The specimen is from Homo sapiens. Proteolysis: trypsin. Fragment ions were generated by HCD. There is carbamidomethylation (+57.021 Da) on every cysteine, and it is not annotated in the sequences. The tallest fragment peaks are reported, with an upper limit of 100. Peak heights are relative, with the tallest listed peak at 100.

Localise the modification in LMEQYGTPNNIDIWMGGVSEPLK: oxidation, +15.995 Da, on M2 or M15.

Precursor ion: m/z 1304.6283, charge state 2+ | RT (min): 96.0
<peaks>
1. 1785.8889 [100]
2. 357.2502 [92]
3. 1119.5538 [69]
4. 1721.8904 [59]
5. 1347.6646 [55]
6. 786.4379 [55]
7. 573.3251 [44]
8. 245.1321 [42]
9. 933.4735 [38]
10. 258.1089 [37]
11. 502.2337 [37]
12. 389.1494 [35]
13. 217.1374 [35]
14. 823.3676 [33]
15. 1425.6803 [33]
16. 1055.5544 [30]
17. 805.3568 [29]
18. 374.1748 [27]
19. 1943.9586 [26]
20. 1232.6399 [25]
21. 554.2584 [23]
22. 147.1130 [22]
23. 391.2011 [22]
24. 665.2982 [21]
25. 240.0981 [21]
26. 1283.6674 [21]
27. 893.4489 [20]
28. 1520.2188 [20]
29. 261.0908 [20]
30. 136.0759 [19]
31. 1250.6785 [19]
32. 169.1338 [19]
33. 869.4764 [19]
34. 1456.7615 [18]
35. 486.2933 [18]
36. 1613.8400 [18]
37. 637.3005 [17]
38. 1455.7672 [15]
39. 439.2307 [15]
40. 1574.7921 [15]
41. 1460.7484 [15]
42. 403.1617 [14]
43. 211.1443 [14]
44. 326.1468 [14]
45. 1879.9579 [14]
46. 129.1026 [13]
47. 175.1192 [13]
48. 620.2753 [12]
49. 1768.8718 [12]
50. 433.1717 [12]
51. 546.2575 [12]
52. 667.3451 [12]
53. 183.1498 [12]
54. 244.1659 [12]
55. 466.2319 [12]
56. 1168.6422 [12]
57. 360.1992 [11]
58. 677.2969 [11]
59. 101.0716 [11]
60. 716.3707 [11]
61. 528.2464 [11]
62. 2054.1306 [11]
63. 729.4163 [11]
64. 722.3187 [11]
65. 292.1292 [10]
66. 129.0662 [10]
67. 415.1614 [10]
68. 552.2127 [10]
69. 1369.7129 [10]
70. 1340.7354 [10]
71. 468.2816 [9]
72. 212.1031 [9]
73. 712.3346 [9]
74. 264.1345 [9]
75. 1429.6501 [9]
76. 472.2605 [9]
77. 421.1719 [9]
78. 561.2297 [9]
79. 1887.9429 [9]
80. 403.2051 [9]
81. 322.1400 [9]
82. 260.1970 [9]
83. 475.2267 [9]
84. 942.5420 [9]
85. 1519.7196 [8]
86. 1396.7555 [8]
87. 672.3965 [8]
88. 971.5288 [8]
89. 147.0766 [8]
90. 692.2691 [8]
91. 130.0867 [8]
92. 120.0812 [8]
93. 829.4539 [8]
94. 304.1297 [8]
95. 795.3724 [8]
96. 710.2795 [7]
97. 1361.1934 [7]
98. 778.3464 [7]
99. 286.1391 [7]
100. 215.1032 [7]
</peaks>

Ion evidence (y(10) at 1119.5538, y(12) at 1347.6646 and y(16) at 1785.8889) fits M15, not M2. The modification is placed on M15, which gives LMEQYGTPNNIDIWM(+15.99)GGVSEPLK.

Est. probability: 0.99
Ion assignments: {"101.07": "immonium Q", "129.10": "y(1)-H2O", "130.09": "y(1)-NH3", "136.08": "immonium Y", "147.11": "y(1)", "183.15": "int. PL-CO", "211.14": "int. PL", "212.10": "int. PN", "217.14": "a(2)", "240.10": "int. EQ-H2O", "245.13": "b(2)", "258.11": "int. EQ", "260.20": "y(2)", "261.09": "int. ME", "264.13": "int. QY-CO", "292.13": "int. QY", "304.13": "int. YGT-H2O", "322.14": "int. YGT", "326.15": "int. PNN", "357.25": "y(3)", "374.17": "b(3)", "389.15": "int. MEQ", "403.16": "int. EQY-H2O", "421.17": "int. EQY", "439.23": "int. PNNI", "468.28": "y(4)-H2O", "486.29": "y(4)", "502.23": "b(4)", "552.21": "int. MEQY", "554.26": "int. PNNID", "573.33": "y(5)", "637.30": "a(5)", "665.30": "b(5)", "667.35": "int. PNNIDI", "672.40": "y(6)", "722.32": "b(6)", "729.42": "y(7)", "786.44": "y(8)", "795.37": "a(7)", "805.36": "b(7)-H2O", "823.37": "b(7)", "869.48": "y(9)-CH4SO", "893.45": "y(16)++", "933.47": "y(9)", "1055.55": "y(10)-CH4SO", "1119.55": "y(10)", "1168.64": "y(11)-CH4SO", "1232.64": "y(11)", "1283.67": "y(12)-CH4SO", "1347.66": "y(12)", "1396.76": "y(13)-CH4SO", "1460.75": "y(13)", "1574.79": "y(14)", "1721.89": "y(16)-CH4SO", "1768.87": "y(16)-NH3", "1785.89": "y(16)", "1879.96": "y(18)-CH4SO", "1943.96": "y(18)"}